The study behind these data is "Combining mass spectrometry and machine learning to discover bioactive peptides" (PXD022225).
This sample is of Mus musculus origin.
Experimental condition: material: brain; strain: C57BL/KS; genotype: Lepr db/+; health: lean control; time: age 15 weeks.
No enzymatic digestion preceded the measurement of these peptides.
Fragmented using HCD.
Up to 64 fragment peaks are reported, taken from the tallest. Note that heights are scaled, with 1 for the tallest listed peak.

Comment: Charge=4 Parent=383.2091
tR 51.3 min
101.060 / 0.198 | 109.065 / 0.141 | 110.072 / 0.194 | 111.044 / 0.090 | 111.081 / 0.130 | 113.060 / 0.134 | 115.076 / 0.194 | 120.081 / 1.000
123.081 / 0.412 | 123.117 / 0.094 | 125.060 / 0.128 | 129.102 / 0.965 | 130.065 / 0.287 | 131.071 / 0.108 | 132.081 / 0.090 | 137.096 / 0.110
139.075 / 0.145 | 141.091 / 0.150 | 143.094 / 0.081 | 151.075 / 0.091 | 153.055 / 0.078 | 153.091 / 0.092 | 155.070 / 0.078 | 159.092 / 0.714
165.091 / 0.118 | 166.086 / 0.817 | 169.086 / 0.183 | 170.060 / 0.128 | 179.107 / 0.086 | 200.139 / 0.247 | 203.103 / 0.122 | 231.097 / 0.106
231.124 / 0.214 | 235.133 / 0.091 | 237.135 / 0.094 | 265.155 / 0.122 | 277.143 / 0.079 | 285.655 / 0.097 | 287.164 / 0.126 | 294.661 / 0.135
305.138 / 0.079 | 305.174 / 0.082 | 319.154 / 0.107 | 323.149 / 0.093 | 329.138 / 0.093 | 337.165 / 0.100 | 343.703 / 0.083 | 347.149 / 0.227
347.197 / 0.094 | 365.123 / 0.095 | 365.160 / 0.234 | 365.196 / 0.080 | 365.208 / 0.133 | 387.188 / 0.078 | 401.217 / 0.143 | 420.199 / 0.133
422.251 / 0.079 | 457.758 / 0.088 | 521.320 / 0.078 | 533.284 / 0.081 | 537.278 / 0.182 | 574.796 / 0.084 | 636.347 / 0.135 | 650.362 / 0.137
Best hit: AKTEWLDGKHVVF, probability 0.99
Modifications: none | Theoretical neutral mass: 1528.8038 Da | Error: +2.3 ppm | Explained intensity: 33% | Bonds covered: 6 of 12 | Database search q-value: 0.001 | From protein: Peptidyl-prolyl cis-trans isomerase A (Ppia, P17742) | Protein positions: 117-129 | Taxon: Mus musculus | Observed mass: 1528.807 Da
Assignments:
110.072	H immonium
120.081	F immonium
159.092	W immonium
166.086	y1
200.139	b2
265.155	y2
343.703	y6^2
365.196	b6^2
401.217	y7^2
422.251	int(GKHV)
457.758	y8^2
574.796	b10-H2O^2